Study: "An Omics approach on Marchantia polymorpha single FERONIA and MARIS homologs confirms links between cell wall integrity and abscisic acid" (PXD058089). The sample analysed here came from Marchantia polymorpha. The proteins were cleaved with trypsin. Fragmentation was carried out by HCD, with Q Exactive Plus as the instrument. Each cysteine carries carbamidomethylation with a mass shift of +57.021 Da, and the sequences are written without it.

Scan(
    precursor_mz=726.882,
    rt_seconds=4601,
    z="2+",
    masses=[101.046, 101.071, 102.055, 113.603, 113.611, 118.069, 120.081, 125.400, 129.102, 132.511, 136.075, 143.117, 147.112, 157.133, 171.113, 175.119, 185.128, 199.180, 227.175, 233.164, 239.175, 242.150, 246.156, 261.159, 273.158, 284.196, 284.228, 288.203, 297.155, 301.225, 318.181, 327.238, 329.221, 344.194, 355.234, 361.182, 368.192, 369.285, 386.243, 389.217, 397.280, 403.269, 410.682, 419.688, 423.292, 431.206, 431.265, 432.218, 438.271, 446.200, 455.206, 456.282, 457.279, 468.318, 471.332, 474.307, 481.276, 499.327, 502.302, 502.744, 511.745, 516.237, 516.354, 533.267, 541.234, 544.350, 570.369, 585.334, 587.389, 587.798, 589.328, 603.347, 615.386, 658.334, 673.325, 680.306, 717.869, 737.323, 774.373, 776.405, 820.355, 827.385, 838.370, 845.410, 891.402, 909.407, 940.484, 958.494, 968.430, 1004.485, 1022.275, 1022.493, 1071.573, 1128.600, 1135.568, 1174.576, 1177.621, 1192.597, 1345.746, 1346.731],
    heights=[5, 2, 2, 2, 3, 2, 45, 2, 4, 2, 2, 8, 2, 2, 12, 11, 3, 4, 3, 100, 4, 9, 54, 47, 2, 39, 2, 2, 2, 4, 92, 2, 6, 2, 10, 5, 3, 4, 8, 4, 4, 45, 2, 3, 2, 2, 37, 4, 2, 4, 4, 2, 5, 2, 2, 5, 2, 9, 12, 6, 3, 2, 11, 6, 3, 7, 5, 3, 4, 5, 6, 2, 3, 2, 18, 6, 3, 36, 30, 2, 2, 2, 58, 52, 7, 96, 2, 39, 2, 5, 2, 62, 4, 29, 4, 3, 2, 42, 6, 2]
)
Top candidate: FIGLLATGM[+15.9949]TADAR
Posterior probability: 99%
Formula: C63H105N17O20S
Theoretical neutral mass: 1451.7443 Da
Explained intensity: 87%
Bond coverage: 12 of 13
From protein: Proteasome subunit alpha type (AXG93_2269s1170, A0A176VLW7)
Explained peaks:
120.081 imm(F)
143.117 int(IG-CO)
157.133 int(LA-CO)
171.113 int(IG)
175.119 y1
185.128 int(LA)
199.180 int(LL-CO)
227.175 int(LL)
233.164 a2
246.156 y2
261.159 b2
284.196 int(IGL)
318.181 b3
355.234 int(GLLA)
361.182 y3
397.280 int(IGLL)
403.269 a4
410.682 y8-H2O++
419.688 y8++
431.265 b4
432.218 y4
446.200 y9-H2O++
455.206 y9++
502.744 y10-H2O++
511.745 y10++
516.237 y5-NH3
516.354 a5
533.267 y5
544.350 b5
587.389 a6
587.798 y12-H2O++
615.386 b6
673.325 y7-CH4SO
680.306 y6
717.869 p-H2O++
737.323 y7
774.373 y8-CH4SO
820.355 y8-H2O
838.370 y8
845.410 y9-CH4SO
891.402 y9-H2O
909.407 y9
958.494 y10-CH4SO
1004.485 y10-H2O
1022.493 y10
1071.573 y11-CH4SO
1128.600 y12-CH4SO
1135.568 y11
1174.576 y12-H2O
1192.597 y12